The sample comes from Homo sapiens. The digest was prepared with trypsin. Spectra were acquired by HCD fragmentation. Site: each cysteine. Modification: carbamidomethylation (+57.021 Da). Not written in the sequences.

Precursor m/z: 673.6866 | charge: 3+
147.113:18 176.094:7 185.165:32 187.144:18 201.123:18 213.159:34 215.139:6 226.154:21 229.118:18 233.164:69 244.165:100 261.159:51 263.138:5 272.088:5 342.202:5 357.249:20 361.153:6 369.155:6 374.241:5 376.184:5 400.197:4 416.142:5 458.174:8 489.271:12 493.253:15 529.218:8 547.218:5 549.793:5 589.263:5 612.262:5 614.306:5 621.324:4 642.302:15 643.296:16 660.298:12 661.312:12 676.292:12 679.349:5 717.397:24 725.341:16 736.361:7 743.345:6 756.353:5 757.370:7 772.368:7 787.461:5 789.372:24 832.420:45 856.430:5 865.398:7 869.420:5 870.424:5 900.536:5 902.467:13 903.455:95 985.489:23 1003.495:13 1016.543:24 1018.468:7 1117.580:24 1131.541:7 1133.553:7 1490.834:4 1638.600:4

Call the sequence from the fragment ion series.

Since the precursor at m/z 673.6866 has charge 3+, its neutral mass is 2018.038 Da.

y series, reading in from the C-terminus, initial value water plus a proton (19.018):
y1 147.113: +128.095 = K
y2 244.165: +97.052 = P
y3 357.249: +113.084 = L/I
y 717.397: +360.148 = a gap (residues unknown)
y 832.420: +115.023 = D
y 903.455: +71.035 = A
y 1016.543: +113.088 = L/I
y 1117.580: +101.037 = T
Step from the final y ion to the whole peptide (MH+): 901.47 = a gap (residues unknown)

b series, reading in from the N-terminus, initial value a proton (1.007):
b2 261.159: +260.152 = possibly F + L/I (order not shown)
b3 374.241: +113.082 = L/I
b4 489.271: +115.030 = D
b6 661.312: +172.041 = possibly D + G (order not shown)
b7 789.372: +128.060 = Q
b8 902.467: +113.095 = L/I
b9 1003.495: +101.028 = T

What the steps support is [260.152]LD[172.041]QLTLAD[360.148]LPK; they leave the rest open. L stands for leucine or isoleucine, which have the same mass.

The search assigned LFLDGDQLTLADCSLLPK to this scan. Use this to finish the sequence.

- LF: calculated 260.152, observed 260.152
- GD: calculated 172.048, observed 172.041
- C(cam)SL: calculated 360.147, observed 360.148
The peptide's calculated mass is 2018.039 Da.

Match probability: 0.99
Fragment matches:
- 147.11: y1
- 187.14: LT-CO internal
- 201.12: SL internal
- 215.14: LT internal
- 226.15: y2-H2O
- 229.12: LD internal
- 233.16: a2
- 244.17: y2
- 261.16: b2
- 357.25: y3
- 361.15: CSL internal
- 374.24: b3
- 376.18: FLD internal
- 416.14: DGDQ internal
- 489.27: b4
- 643.30: b6-H2O
- 661.31: b6
- 717.40: y6
- 757.37: y14-NH3(2+)
- 789.37: b7
- 832.42: y7
- 902.47: b8
- 903.46: y8
- 985.49: b9-H2O
- 1003.50: b9
- 1016.54: y9
- 1117.58: y10